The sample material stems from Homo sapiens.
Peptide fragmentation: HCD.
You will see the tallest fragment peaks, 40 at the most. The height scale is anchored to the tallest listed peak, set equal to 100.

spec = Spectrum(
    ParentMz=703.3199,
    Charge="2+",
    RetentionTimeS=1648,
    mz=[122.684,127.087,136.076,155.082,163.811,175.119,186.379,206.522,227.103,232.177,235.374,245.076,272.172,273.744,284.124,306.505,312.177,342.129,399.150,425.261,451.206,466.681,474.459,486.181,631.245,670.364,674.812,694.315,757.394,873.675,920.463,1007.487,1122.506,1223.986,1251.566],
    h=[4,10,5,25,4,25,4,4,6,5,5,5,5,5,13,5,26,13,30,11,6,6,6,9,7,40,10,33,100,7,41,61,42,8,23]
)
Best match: GPEDSYSSSAIHR (firm)
Precursor error: -1.2 ppm
Share of listed intensity explained: 86%
Protein match: FERM domain-containing protein 6 (FRMD6, Q96NE9)
Taxon: Homo sapiens
Observed mass: 1404.625 Da
Order taken from the database: S8-A10
Annotated peaks: 127.087: a2, 136.076: immonium Y, 155.082: b2, 175.119: y1, 227.103: PE internal, 245.076: ED internal, 284.124: b3, 312.177: y2, 342.129: PED internal, 399.150: b4, 425.261: y3, 486.181: b5, 670.364: y6, 674.812: y12++, 694.315: p-H2O++, 757.394: y7, 920.463: y8, 1007.487: y9, 1122.506: y10, 1251.566: y11